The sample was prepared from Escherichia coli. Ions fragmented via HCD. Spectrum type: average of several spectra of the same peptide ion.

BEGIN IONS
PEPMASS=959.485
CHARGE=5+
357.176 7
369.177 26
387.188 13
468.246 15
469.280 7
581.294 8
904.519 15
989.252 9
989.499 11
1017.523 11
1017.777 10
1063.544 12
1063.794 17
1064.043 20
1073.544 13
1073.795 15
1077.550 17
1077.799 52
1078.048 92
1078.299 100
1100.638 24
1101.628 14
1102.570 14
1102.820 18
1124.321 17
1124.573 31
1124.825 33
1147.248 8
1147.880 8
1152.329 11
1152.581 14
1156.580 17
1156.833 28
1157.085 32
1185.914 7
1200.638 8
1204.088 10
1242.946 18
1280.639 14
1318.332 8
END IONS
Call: AVESVGGQLLITADHGN[Deamidated]AEQMRDPATGQAHTAHTNLPVPLIYVGDK
Confidence: 40%
Other contenders: AVESVGGQLLITADHGNAEQMRDPATGQAHTAHTN[Deamidated]LPVPLIYVGDK [20%]
Peak annotations (first sequence):
mz,ion
581.294,y5
904.519,y8
1100.638,y10
1200.638,y23 2+
1147.248,y32 3+
1242.946,y35 3+
1280.639,y36 3+
1318.332,y37 3+
387.188,b4
369.177,b4-H2O
468.246,b5-H2O
1101.628,y10 isotope